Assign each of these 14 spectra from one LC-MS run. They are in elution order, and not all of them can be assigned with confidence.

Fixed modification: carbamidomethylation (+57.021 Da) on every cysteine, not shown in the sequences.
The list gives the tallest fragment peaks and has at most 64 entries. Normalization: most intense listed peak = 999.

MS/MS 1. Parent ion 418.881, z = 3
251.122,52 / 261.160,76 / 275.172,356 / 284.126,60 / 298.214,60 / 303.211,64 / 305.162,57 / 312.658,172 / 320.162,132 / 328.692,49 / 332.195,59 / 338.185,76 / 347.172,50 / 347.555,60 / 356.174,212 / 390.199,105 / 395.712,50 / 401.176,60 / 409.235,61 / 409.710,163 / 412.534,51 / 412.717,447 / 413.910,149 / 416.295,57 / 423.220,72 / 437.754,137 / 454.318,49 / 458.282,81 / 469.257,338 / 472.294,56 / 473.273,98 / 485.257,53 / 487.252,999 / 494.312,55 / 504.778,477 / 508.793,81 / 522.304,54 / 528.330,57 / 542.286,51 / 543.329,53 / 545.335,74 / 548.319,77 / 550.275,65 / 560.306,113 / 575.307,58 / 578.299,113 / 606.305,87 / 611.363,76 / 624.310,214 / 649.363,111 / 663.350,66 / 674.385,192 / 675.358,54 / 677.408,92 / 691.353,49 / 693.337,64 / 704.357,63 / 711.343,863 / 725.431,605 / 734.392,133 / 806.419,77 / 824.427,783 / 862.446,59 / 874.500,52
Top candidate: VGEFFM[+15.9949]APGRK, probability 90%
Cleavages seen: 4 of 10
Protein: FHA domain/TonB domain protein (MXAN_4867, Q1D2U8)
Identified fragments:
- 338.185: y6^2
- 611.363: y6-CH4SO
- 303.211: y2
- 528.330: y5
- 675.358: y6
- 485.257: y8^2
Likely also present: TFAIISHPDAGK (3+, m/z 419.56): y3 275.172, b3 320.162, y4 390.199, y5 487.252, y6 624.310, y7 711.343, y8 824.427

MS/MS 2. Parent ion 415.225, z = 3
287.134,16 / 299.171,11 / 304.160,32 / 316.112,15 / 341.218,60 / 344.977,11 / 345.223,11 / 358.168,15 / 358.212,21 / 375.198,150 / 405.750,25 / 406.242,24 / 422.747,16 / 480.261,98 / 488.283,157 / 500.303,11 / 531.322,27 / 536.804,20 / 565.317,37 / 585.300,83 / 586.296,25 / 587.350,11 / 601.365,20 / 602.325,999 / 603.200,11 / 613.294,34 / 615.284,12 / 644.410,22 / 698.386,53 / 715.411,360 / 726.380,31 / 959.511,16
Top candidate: GGGIDEALLRDK, probability 45%; alternatively GGGLDEALLRDK, probability 45%
Identified fragments (first sequence):
- 480.261: y8^2
- 585.300: y11-NH3^2
- 565.317: y10^2
- 531.322: y4
- 644.410: y5
- 536.804: y9^2
- 959.511: y8
- 422.747: y7^2
Likely also present: ILNLAER (2+, m/z 414.75): y2 304.160, b3 341.218, y3 375.198, y4 488.283, y5 602.325, y6 715.411

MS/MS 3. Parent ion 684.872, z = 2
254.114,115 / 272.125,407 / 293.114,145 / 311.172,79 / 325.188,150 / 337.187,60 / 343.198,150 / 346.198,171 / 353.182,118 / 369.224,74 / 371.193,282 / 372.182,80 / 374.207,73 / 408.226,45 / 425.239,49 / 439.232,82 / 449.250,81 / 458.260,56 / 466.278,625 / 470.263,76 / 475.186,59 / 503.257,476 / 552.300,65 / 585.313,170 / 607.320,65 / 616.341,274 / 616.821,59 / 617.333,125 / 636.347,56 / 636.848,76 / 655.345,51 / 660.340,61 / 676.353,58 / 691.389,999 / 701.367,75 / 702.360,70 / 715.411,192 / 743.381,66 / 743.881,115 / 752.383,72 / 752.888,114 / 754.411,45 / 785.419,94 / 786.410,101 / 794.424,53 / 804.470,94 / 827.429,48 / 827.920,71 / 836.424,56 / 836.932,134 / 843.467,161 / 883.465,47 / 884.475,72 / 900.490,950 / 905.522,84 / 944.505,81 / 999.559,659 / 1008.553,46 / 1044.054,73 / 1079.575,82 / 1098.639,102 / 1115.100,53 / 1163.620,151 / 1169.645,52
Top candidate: LEELVAQGAPDVK, probability 90%
Cleavages seen: 5 of 12
Protein: Uncharacterized protein (MXAN_0144, Q1DFZ6)
Identified fragments:
- 343.198: y3-H2O
- 785.419: y8
- 372.182: b3
- 884.475: y9
- 676.353: precursor-NH3^2
- 458.260: y4
- 1008.553: b10
Likely also present: AAVPAPAAAQPRPSVQESTTLPQPPPR (4+, m/z 684.37): y3 369.224, y4 466.278, y6 691.389, y8 905.522

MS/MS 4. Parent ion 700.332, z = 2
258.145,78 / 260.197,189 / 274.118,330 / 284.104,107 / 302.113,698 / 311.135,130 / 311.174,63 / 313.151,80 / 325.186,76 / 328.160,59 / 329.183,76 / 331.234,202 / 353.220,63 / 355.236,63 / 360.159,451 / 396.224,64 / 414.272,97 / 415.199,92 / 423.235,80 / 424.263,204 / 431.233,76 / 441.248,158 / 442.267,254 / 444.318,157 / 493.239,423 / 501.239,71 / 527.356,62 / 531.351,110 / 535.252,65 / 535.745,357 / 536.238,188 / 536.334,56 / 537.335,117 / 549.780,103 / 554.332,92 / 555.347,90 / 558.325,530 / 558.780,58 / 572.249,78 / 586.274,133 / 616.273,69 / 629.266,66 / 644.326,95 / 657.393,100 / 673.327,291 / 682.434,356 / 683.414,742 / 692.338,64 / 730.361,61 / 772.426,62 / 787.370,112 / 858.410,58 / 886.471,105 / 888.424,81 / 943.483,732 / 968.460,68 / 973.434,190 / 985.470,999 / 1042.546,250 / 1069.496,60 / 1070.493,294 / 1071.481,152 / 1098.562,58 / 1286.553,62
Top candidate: DWLPTNPSNEAR, probability 90%
Cleavages seen: 5 of 11
Protein: ABC1 domain protein (MXAN_0725, Q1DED0)
Identified fragments:
- 985.470: y9
- 302.113: b2
- 493.239: y9^2
- 274.118: a2
- 673.327: y6
- 787.370: y7
- 284.104: b2-H2O
- 549.780: y10^2
- 415.199: b3
- 888.424: y8
- 313.151: int(PTN)
- 328.160: y6-H2O^2
- 1098.562: y10

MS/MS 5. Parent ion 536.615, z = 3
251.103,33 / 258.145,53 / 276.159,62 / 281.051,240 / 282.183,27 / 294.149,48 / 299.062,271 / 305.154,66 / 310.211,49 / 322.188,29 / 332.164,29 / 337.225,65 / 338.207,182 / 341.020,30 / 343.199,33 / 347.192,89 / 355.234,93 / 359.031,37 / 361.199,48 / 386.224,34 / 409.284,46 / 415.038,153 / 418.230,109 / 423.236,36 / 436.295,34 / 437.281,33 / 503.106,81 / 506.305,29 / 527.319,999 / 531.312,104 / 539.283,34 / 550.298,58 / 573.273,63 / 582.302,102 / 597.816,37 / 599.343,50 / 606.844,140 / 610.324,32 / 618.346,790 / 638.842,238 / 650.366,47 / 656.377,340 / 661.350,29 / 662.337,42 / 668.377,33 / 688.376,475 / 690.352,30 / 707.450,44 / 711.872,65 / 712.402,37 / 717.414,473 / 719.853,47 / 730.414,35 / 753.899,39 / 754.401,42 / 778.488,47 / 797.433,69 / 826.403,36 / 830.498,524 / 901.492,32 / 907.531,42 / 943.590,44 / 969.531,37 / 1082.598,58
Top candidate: TMVISRPDLMGLM[+15.9949]K, probability 75%; alternatively TMVISRPDLM[+15.9949]GLMK, probability 10%
Protein: Protein phosphatase/cyclic nucleotide-binding domain protein (MXAN_4398, Q1D452)
Identified fragments (first sequence):
- 688.376: b6
- 638.842: y11^2
- 606.844: y11-CH4SO^2
- 582.302: y10^2
- 550.298: y10-CH4SO^2
- 294.149: y2
- 754.401: y13^2 iso1
- 753.899: y13^2
- 332.164: b3
Likely also present: QLLVSLAAEK (2+, m/z 536.33): y2 276.159, y3 347.192, b3 355.234, y4 418.230, y5 531.312, y6 618.346, y7 717.414, y8 830.498, y9 943.590

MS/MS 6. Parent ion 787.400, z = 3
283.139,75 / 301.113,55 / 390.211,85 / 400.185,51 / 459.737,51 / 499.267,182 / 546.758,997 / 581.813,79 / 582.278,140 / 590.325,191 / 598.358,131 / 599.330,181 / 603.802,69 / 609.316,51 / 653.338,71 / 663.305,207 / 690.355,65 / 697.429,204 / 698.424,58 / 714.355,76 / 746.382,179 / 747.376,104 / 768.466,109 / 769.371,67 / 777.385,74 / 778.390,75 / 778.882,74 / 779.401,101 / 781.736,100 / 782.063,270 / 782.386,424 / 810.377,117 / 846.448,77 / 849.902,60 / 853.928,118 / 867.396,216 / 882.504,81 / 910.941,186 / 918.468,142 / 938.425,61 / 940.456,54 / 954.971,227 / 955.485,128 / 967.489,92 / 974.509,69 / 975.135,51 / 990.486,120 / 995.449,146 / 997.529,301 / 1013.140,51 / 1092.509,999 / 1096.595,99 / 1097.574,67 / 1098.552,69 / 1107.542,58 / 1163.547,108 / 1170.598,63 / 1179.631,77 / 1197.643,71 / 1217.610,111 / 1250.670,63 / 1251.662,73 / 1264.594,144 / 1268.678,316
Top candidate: KGLDAIVANDVTAPGAGFGTDTNR, probability 99%
Cleavages seen: 14 of 23
Protein: Coenzyme A biosynthesis bifunctional protein CoaBC (coaBC, Q1D455)
Identified fragments:
- 1092.509: y11
- 546.758: y11^2
- 1268.678: b13
- 997.529: b10
- 867.396: y8
- 663.305: y6
- 697.429: b7
- 590.325: b12-H2O^2
- 499.267: b10^2
- 599.330: b12^2
- 995.449: y10
- 1264.594: y13
- 582.278: y12^2
- 598.358: b6
- 810.377: y7
- 768.466: b8
- 1163.547: y12
- 781.736: precursor-NH3^3
- 1096.595: b11
- 390.211: y3
- 882.504: b9
- 1179.631: b12-H2O
- 283.139: int(PGAG)
- 1251.662: b13-NH3
- 1197.643: b12
- 1250.670: b13-H2O
- 938.425: y9
- 1107.542: y23-H2O^2
- 301.113: int(AND)
- 400.185: int(VAND)

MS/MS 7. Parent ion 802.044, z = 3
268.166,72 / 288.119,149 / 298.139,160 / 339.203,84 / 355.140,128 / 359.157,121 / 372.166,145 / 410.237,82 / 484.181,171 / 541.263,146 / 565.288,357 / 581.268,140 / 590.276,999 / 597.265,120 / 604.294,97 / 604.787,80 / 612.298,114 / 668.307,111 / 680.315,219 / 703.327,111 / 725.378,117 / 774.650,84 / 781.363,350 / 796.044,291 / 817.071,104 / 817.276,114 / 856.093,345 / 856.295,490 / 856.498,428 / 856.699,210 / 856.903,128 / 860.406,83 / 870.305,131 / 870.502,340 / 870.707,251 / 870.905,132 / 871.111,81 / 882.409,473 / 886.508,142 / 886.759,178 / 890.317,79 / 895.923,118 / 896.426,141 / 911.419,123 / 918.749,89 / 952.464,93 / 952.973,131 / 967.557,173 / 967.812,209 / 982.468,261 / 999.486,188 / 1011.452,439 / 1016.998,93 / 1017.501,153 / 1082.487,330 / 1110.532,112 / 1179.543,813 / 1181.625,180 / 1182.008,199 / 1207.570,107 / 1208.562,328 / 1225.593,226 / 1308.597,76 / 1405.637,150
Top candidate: QGWELAKDAPEPAETTDGFWR, probability 99%
Cleavages seen: 13 of 20
Protein: DUF4139 domain-containing protein (MXAN_0657, Q1DEJ8)
Identified fragments:
- 590.276: y10^2
- 1179.543: y10
- 882.409: y7
- 1011.452: y8
- 565.288: y4
- 781.363: y6
- 1082.487: y9
- 1208.562: b11-NH3
- 796.044: precursor-H2O^3
- 982.468: b9-NH3
- 1225.593: b11
- 680.315: y5
- 999.486: b9
- 484.181: b4-NH3
- 298.139: int(APE)
- 1405.637: y12
- 372.166: b3
- 896.426: y16^2 iso1
- 581.268: y10-H2O^2
- 952.973: y17^2 iso1
- 355.140: b3-NH3
- 911.419: b8-NH3
- 597.265: b5-NH3
- 895.923: y16^2
- 668.307: b6-NH3
- 703.327: y12^2
- 1207.570: b11-H2O
- 604.294: b11-H2O^2
- 952.464: y17^2
- 860.406: y15^2
- 604.787: b11-NH3^2
- 1308.597: y11

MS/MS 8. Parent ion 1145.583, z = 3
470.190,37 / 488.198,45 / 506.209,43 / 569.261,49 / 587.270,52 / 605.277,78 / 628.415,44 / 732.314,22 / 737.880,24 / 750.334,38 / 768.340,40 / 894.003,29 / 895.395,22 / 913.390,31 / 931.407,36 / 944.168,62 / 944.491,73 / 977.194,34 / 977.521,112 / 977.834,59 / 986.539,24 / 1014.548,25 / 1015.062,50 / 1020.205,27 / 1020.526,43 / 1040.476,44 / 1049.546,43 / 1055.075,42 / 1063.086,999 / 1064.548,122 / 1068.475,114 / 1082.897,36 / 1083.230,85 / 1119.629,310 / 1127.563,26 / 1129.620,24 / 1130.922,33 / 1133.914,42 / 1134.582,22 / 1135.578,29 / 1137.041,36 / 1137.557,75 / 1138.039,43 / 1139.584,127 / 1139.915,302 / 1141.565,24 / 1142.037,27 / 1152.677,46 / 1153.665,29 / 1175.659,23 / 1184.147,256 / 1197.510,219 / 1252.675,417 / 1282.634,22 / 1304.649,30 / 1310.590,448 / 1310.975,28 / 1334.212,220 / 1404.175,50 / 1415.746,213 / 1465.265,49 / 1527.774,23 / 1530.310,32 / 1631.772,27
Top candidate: STTSEVYYHEIPGGQYSNLRPQVAELGLLGR, probability 90%
Cleavages seen: 11 of 30
Protein: Pyruvate carboxylase (pyc, Q1D5L2)
Identified fragments:
- 1063.086: y20^2
- 1310.590: b11
- 1252.675: y23^2
- 1119.629: y21^2
- 1139.915: precursor-NH3^3
- 1184.147: y22^2
- 1334.212: y24^2
- 1197.510: b10
- 1415.746: y25^2
- 1139.584: precursor-H2O^3
- 1068.475: b9
- 977.521: y18-NH3^2
- 1083.230: y29^3 iso1
- 605.277: b6
- 587.270: b6-H2O
- 1404.175: b25^2
- 1465.265: y26^2
- 1152.677: y11
- 488.198: b5-H2O
- 628.415: y6
- 1040.476: a9
- 506.209: b5
- 768.340: b7
- 750.334: b7-H2O
- 931.407: b8
- 1082.897: y29^3
- 913.390: b8-H2O
- 1142.037: b20^2
- 1014.548: y19^2

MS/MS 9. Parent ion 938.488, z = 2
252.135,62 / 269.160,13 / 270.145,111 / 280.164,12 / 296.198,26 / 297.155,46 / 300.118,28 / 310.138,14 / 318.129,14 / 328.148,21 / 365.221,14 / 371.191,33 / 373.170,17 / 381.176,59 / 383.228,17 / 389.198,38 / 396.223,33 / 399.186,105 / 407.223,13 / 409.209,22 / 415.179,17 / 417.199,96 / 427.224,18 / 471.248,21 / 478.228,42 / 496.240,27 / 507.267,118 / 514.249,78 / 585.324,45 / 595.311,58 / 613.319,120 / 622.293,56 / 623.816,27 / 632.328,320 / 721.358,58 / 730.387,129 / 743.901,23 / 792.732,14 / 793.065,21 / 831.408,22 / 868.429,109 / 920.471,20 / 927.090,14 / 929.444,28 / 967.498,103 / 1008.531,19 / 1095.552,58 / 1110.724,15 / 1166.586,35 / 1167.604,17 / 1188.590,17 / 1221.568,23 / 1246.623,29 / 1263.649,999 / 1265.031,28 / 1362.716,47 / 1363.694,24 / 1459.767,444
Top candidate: VSTEPVPAQVFVDGQFR, probability 99%
Cleavages seen: 10 of 16
Protein: PEGA domain-containing protein (MXAN_5743, Q1D0E3)
Identified fragments:
- 1263.649: y11
- 1459.767: y13
- 632.328: y11^2
- 730.387: y13^2
- 613.319: b6
- 507.267: y4
- 270.145: b3-H2O
- 868.429: y7
- 399.186: b4-H2O
- 967.498: y8
- 417.199: b4
- 514.249: b5
- 1095.552: y9
- 595.311: b6-H2O
- 721.358: y6
- 622.293: y5
- 1362.716: y12
- 297.155: int(PAQ)
- 585.324: a6
- 1166.586: y10
- 396.223: int(VPAQ)
- 1246.623: y11-NH3
- 300.118: int(STE-H2O)
- 623.816: y11-NH3^2
- 496.240: b5-H2O
- 328.148: int(TEP)
- 1008.531: b10
- 415.179: int(STEP)
- 310.138: int(TEP-H2O)
- 318.129: int(STE)

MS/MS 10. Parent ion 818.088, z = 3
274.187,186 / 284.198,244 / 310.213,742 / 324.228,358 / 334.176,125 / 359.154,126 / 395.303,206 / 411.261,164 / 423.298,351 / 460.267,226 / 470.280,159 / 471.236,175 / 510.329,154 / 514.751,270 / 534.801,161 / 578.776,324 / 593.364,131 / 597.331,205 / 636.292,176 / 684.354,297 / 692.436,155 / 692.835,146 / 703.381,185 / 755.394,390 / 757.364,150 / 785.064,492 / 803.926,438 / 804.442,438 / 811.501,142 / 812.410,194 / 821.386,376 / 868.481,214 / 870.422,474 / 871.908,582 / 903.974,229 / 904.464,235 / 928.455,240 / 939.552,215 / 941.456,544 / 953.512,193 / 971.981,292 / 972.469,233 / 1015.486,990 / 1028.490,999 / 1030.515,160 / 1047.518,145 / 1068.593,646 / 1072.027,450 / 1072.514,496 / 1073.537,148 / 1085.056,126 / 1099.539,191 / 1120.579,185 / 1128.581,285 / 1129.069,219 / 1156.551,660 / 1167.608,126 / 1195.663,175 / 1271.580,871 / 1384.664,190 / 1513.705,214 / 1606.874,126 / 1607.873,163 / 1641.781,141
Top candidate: VPLISSITGAEIDGASADASHWVR, probability 98%
Cleavages seen: 21 of 23
Protein: Polyketide synthase type I (MXAN_4530, Q1D3S5)
Identified fragments:
- 1028.490: y9
- 1015.486: y20^2
- 1271.580: y12
- 310.213: b3
- 1156.551: y11
- 1068.593: b11
- 871.908: y17^2
- 941.456: y8
- 785.064: y23^3
- 870.422: y7
- 1072.027: y21^2
- 755.394: y6
- 821.386: y16^2
- 324.228: int(PLI)
- 423.298: b4
- 578.776: y11^2
- 684.354: y5
- 971.981: y19^2
- 1128.581: y22^2
- 514.751: y9^2
- 928.455: y18^2
- 460.267: y3
- 939.552: b10
- 1513.705: y14
- 395.303: a4
- 597.331: y4
- 812.410: precursor-NH3^3
- 1099.539: y10
- 1384.664: y13
- 274.187: y2
- 636.292: y12^2
- 471.236: y8^2
- 411.261: int(PLIS)
- 692.436: b7-H2O
- 510.329: b5
- 757.364: y14^2
- 692.835: y13^2
- 811.501: b8
- 1641.781: y16
- 359.154: int(TGAE)

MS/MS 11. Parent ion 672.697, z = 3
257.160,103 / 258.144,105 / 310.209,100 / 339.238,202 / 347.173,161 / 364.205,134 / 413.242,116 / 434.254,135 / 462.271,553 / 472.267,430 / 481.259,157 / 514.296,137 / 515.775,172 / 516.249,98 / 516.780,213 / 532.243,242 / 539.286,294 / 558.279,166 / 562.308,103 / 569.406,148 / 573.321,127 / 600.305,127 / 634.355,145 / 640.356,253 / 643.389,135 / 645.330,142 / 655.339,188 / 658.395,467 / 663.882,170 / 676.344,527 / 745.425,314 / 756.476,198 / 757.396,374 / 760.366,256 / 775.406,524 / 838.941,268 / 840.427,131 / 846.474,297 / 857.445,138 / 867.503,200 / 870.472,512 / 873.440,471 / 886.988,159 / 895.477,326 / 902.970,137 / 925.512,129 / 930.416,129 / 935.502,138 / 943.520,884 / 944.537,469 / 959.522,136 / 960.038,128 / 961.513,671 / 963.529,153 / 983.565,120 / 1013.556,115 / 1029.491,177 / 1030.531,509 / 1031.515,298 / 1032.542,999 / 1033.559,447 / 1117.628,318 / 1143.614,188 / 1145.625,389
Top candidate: AFQQVDALLSPTSPVPAFK, probability 99%
Cleavages seen: 9 of 18
Protein: Glutamyl-tRNA(Gln) amidotransferase subunit A (gatA, Q1DCA3)
Identified fragments:
- 943.520: y9
- 462.271: y4
- 873.440: b8
- 658.395: y6
- 472.267: y9^2
- 745.425: y7
- 846.474: y8
- 760.366: b7
- 515.775: y10^2
- 347.173: b3
- 364.205: y7-H2O^2
- 925.512: y9-H2O
- 413.242: int(DALL)

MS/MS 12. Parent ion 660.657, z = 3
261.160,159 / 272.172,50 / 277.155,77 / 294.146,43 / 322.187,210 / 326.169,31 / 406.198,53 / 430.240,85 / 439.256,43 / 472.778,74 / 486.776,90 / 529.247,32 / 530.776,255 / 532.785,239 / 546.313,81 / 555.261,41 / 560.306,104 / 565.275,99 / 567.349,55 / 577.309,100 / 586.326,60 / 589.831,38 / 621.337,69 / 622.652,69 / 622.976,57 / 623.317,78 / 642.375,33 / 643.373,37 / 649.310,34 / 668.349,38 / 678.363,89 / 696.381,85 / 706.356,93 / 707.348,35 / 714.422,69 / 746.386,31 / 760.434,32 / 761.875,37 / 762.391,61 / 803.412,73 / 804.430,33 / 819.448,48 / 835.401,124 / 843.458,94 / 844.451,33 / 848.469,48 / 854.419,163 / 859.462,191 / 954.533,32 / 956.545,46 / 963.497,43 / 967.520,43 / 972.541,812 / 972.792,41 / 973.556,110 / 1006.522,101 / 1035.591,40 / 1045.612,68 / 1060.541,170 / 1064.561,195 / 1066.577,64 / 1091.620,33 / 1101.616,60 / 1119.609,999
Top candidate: NPVM[+15.9949]MLDEIDKLGADFR, probability 60%; alternatively NPVMM[+15.9949]LDEIDKLGADFR, probability 30%
Identified fragments (first sequence):
- 322.187: y2
- 835.401: y14^2
- 565.275: y5
- 678.363: y6
- 294.146: b3-NH3
- 761.875: y13^2

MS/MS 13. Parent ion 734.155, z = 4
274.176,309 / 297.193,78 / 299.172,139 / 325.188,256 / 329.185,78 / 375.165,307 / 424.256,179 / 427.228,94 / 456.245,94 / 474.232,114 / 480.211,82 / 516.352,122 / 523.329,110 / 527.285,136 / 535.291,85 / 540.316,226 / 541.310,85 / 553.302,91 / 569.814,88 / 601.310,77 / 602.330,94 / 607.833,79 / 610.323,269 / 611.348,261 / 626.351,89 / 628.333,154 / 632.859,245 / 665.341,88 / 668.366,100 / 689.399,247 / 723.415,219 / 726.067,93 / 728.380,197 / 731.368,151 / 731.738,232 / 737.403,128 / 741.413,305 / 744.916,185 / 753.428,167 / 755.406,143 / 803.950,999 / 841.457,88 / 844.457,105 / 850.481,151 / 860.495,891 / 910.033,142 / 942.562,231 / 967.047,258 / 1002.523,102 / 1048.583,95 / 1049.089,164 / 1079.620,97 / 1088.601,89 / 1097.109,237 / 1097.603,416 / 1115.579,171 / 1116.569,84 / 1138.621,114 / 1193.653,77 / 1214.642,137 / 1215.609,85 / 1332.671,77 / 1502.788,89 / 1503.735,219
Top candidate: LGADVATLPYNVITQLANHPLTDAGIKK, probability 99%
Cleavages seen: 16 of 27
Protein: Probable transaldolase (tal, Q1CZW4)
Identified fragments:
- 803.950: y15^2
- 860.495: y16^2
- 1097.603: y20^2 iso1
- 375.165: int(PYN)
- 741.413: b8
- 610.323: b7-H2O
- 967.047: y18^2
- 689.399: y13^2
- 632.859: y12^2
- 1097.109: y20^2
- 731.738: y20^3
- 942.562: y9
- 540.316: y10^2
- 723.415: b8-H2O
- 744.916: y14-NH3^2
- 1115.579: b11
- 753.428: y14^2
- 1049.089: y19^2 iso1
- 628.333: b7
- 910.033: y17^2
- 299.172: int(LAN)
- 1214.642: b12
- 527.285: b6
- 516.352: y5
- 1079.620: y10
- 1048.583: y19^2
- 456.245: b5
- 1088.601: y20-NH3^2
- 1193.653: y11

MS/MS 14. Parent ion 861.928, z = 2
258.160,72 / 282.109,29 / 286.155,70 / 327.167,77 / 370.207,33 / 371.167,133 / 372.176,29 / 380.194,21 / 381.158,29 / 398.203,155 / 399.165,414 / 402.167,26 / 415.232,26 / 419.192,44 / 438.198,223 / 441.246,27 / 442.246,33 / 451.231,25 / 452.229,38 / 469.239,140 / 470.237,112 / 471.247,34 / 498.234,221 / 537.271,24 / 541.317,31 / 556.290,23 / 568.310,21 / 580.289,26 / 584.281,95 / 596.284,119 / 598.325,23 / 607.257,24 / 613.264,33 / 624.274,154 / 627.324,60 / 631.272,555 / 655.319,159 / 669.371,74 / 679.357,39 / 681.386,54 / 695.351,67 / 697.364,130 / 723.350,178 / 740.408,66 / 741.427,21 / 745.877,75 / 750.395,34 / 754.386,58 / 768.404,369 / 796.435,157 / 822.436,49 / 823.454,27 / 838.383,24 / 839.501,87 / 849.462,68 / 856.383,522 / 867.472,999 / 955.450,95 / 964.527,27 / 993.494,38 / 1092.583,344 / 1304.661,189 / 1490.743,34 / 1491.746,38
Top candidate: APTGAAWLVPQPDWVD, probability 99%
Cleavages seen: 10 of 15
Protein: Uncharacterized protein (MXAN_7136, Q1CWH4)
Identified fragments:
- 867.472: b9
- 631.272: y5
- 856.383: y7
- 399.165: int(PDW)
- 768.404: b8
- 1092.583: b11
- 438.198: int(PQPD)
- 498.234: int(PDWV)
- 1304.661: b13
- 723.350: int(PQPDWV)
- 655.319: b7
- 398.203: b5
- 624.274: int(PQPDW)
- 469.239: b6
- 955.450: y8
- 584.281: int(PTGAAW)
- 327.167: b4
- 258.160: int(WV-CO)
- 286.155: int(WV)
- 849.462: b9-H2O
- 740.408: a8
- 627.324: a7
- 419.192: y3
- 1491.746: b14 iso1
- 1490.743: b14
- 750.395: b8-H2O
- 370.207: a5
- 442.246: int(AAWL)
- 613.264: y5-H2O
- 441.246: a6
- 964.527: b10
- 451.231: b6-H2O
- 380.194: b5-H2O

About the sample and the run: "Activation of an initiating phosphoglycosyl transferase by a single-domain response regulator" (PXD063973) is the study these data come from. Sampled organism(s): Myxococcus xanthus DK 1622. Experimental condition: strain: DK1622 background; material: cells. Proteolysis: trypsin. MS/MS on Orbitrap Exploris 480, fragmentation by HCD.